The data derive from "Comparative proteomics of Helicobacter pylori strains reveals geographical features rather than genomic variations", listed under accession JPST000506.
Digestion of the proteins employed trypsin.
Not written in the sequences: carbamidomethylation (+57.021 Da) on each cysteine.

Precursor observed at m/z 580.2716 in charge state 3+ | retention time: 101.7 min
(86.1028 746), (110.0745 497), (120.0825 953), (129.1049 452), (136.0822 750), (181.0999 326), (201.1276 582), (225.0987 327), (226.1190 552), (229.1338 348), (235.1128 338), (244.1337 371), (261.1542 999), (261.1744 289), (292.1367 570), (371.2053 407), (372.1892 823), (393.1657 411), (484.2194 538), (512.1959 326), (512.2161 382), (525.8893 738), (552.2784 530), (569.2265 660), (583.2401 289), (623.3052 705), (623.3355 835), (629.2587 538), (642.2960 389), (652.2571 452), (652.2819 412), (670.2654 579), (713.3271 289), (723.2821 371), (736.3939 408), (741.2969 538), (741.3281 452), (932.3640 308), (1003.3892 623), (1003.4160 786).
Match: ASTDHGTAFDIAYQNK (prob. 90%)
Molecular formula: C75H111N21O27; Calculated monoisotopic mass: 1737.7958 Da; Error: -1.6 ppm; Backbone bonds with an ion: 7 of 15; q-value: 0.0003; Protein match: 4-hydroxythreonine-4-phosphate dehydrogenase (pdxA, Q9ZJ28); Species: Helicobacter pylori; Stretches of unproven order: A1-H5, T7-A8, F9-D10, Y13-Q14, N15-K16
Matched peaks: 120.0825: imm F, 244.1337: y2-NH3, 261.1542: y2, 371.2053: y3-H2O, 372.1892: y3-NH3, 512.2161: b5, 552.2784: y4, 569.2265: b6, 623.3052: y5, 652.2571: b7-H2O, 736.3939: y6, 741.3281: b8, 1003.4160: b10